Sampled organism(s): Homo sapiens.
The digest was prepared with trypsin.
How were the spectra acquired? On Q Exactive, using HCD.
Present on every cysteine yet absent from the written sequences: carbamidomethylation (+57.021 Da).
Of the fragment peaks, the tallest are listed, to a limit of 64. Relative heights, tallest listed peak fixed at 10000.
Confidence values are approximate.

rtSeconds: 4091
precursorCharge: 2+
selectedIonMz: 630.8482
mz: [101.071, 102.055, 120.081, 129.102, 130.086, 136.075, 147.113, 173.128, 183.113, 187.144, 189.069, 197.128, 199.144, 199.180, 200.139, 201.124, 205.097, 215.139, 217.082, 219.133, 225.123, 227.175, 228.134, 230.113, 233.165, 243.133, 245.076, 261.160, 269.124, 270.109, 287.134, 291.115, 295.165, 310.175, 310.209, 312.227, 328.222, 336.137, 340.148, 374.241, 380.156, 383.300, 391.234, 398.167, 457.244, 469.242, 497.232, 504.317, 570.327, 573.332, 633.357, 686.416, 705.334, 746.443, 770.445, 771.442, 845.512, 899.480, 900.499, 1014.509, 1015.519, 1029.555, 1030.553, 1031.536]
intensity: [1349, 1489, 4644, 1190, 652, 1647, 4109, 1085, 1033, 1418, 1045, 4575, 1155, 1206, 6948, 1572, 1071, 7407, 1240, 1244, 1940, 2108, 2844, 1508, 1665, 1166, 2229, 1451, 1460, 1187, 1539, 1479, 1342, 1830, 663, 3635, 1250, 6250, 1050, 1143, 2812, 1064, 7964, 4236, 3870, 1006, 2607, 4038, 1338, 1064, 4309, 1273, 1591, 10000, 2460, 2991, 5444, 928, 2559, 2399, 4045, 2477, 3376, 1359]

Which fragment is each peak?
147.113: y1 +K, 391.234: y3 +PF, 504.317: y4 +L, 633.357: y5 +E, 746.443: y6 +L, 845.512: y7 +V, 129.102: y1-H2O, 130.086: y1-NH3, 270.109: b3-H2O, 398.167: b4-H2O, 497.232: b5-H2O, 102.055: a1, 269.124: internal GTQ-H2O, 287.134: internal GTQ, 101.071: immonium Q, 120.081: immonium F

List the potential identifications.
EGTQVLELPFK
Conf.: 99%